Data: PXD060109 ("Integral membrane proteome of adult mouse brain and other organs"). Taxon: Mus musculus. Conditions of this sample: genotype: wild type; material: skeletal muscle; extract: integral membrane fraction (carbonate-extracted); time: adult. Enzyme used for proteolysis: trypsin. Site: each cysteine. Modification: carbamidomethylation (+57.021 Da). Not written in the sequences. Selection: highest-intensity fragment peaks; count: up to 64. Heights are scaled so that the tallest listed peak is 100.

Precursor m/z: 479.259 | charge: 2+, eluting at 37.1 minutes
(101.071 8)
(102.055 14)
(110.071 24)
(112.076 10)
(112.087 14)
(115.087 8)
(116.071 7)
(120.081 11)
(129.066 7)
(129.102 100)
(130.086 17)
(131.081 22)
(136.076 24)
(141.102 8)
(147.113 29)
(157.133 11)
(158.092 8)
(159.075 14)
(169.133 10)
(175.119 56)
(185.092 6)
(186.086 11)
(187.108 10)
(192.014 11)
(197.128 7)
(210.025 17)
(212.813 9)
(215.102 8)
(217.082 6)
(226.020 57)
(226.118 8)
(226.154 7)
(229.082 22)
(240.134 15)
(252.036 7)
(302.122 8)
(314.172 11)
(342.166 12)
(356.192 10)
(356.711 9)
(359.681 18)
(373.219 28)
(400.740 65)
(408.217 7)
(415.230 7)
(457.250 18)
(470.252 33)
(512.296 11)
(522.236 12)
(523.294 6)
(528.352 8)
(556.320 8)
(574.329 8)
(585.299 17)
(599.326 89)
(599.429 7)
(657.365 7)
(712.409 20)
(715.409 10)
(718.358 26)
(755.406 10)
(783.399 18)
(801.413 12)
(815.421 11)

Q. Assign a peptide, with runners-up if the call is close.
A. [+27.9949]-EALSRPTR
Match probability: 0.90

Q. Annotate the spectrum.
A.
102.055,imm E
112.087,imm R-17
158.092,y1-17
175.119,y1
229.082,b2
314.172,a3
342.166,b3
356.192,y3-17
356.711,y6-17^2+
373.219,y3
400.740,y7^2+
470.252,precursor-18^2+
512.296,y4-17
585.299,b5
599.326,y5-17
712.409,y6-17
755.406,a7
783.399,b7

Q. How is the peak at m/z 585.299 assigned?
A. Peak m/z 585.299 -> b5: the first 5 residues (EALSR), charge 1+.

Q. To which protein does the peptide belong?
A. Alpha-1-syntrophin (Snta1, Q61234), residues 326 to 333.